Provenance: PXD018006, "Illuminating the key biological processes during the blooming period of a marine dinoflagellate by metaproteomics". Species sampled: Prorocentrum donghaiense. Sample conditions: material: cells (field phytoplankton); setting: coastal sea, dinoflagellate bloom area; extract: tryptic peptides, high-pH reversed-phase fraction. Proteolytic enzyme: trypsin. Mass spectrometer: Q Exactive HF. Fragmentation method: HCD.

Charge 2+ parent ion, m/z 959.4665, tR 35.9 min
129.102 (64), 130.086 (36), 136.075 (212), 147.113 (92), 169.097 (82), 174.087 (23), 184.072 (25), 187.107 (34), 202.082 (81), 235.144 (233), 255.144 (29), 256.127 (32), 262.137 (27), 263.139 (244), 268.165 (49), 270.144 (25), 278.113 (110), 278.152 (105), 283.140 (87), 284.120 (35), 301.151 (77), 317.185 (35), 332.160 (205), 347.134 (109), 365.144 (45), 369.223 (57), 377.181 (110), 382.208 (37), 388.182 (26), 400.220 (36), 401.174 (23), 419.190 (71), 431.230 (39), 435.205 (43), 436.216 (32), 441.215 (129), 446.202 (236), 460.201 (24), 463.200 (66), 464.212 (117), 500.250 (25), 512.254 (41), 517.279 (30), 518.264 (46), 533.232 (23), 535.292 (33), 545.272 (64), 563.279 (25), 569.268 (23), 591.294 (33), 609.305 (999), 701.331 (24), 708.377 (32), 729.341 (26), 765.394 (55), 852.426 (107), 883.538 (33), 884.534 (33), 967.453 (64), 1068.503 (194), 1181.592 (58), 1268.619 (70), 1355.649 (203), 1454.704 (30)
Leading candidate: VYNSVSSITDSGVPAYMK (very strong)
Formula: C84H132N20O29S
Calculated mass: 1916.9190 Da
Explained intensity: 86%
Cleavages seen: 16 of 17
Order not shown by the fragments: V1-Y2
Fragment assignments: 129.102 (y1-H2O+); 130.086 (y1-NH3+); 136.075 (Y immonium); 147.113 (y1+); 169.097 (internal PA); 174.087 (internal NS-CO); 184.072 (internal NS-H2O); 187.107 (internal SV); 202.082 (internal NS); 235.144 (a2+); 263.139 (b2+); 268.165 (internal VPA); 278.113 (internal YN); 278.152 (y2+); 283.140 (internal NSV-H2O); 301.151 (internal NSV); 332.160 (internal PAY); 347.134 (internal YNS-H2O); 365.144 (internal YNS); 377.181 (b3+); 388.182 (internal NSVS); 431.230 (internal VPAY); 436.216 (a4+); 441.215 (y3+); 446.202 (b4-H2O+); 463.200 (internal PAYM); 464.212 (b4+); 512.254 (y4+); 545.272 (b5-H2O+); 563.279 (b5+); 591.294 (y11++); 609.305 (y5+); 708.377 (y6+); 765.394 (y7+); 852.426 (y8+); 967.453 (y9+); 1068.503 (y10+); 1181.592 (y11+); 1268.619 (y12+); 1355.649 (y13+); 1454.704 (y14+)